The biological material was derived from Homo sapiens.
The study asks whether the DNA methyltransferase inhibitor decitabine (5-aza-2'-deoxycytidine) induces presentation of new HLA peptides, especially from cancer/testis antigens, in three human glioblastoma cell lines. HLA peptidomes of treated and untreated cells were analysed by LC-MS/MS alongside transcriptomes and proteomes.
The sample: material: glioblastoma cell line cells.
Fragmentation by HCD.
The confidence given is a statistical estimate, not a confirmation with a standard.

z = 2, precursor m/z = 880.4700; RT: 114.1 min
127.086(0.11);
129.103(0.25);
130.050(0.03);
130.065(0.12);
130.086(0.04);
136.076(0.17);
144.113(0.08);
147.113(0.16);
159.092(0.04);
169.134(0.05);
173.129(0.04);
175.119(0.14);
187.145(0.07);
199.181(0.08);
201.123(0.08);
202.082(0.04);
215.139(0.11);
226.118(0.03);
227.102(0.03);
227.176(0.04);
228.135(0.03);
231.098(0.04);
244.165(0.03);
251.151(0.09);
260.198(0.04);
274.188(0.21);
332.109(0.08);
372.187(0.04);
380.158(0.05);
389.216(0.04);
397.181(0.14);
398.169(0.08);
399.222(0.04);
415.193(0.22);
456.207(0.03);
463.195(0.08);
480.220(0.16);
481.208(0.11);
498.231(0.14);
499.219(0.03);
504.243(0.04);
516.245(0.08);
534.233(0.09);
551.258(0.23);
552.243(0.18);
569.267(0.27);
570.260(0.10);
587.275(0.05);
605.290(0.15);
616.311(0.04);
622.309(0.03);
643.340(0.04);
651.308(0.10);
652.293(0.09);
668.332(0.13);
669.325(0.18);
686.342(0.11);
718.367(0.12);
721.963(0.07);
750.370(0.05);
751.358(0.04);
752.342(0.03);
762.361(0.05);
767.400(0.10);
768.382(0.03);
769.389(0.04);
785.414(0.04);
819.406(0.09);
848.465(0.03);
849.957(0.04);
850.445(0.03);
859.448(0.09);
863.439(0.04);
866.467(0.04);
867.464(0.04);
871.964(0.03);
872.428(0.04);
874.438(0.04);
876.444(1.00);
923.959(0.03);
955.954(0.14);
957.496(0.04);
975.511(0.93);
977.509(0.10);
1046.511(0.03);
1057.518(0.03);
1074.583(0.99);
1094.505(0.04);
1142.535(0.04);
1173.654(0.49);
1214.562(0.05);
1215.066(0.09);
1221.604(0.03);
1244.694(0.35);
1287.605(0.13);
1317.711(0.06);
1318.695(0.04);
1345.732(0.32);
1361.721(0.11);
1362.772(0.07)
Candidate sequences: {"[+43.0058]-ENKTAVVVGTITDDVR": "95%"}
Mods: carbamylation on the N-terminus; Molecular formula: C73H126N22O28; Monoisotopic mass: 1758.9112 Da; Precursor error: +8.1 ppm; Bonds covered: 12 of 15; Protein's organism: Homo sapiens; Order not shown by the fragments: E1-K3, G9-T10
Labelled peaks: 876.444 -> y8; 1074.583 -> y10; 975.511 -> y9; 1173.654 -> y11; 1244.694 -> y12; 1345.732 -> y13; 569.267 -> b5-H2O; 415.193 -> b3; 274.188 -> y2; 669.325 -> b6-NH3; 605.290 -> y5; 498.231 -> b4-H2O; 175.119 -> y1; 397.181 -> b3-H2O; 668.332 -> b6-H2O; 718.367 -> y6; 686.342 -> b6; 215.139 -> internal TI; 767.400 -> b7-H2O; 570.260 -> b5-NH3; 516.245 -> b4; 398.169 -> b3-NH3; 332.109 -> internal TDD; 187.145 -> internal TI-CO; 587.275 -> b5; 372.187 -> y3-NH3; 389.216 -> y3; 867.464 -> b8-NH3; 785.414 -> b7; 957.496 -> y9-H2O; 866.467 -> b8-H2O; 504.243 -> y4; 768.382 -> b7-NH3; 871.964 -> parent-NH3++; 499.219 -> b4-NH3